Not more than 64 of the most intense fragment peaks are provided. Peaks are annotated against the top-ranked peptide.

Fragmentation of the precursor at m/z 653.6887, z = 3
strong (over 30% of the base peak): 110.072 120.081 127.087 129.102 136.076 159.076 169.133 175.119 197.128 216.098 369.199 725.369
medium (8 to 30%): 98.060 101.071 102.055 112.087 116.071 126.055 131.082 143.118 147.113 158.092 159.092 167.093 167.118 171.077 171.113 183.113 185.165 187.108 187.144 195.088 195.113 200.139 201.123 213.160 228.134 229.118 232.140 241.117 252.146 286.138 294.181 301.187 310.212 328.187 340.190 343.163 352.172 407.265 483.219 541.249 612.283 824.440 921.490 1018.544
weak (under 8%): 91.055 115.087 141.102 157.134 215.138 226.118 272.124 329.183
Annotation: 110.072 is H immonium, 112.087 is R-NH3 immonium, 131.082 is a2, 158.092 is y1-NH3, 159.076 is b2, 175.119 is y1, 216.098 is b3, 228.134 is int GGL, 272.124 is int GDV, 286.138 is int LGD, 301.187 is a4, 328.187 is int DVL, 329.183 is b4, 343.163 is int GLGD, 352.172 is y3-NH3, 369.199 is y3, 483.219 is b6-H2O
Suggested sequence: TGGLGDVLGGLPPALSANGHR
Estimated probability: 0.70
Lower-ranked matches: another sequence or form (0.30)

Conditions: The proteins had been digested by trypsin. The peptide ions were fragmented by HCD.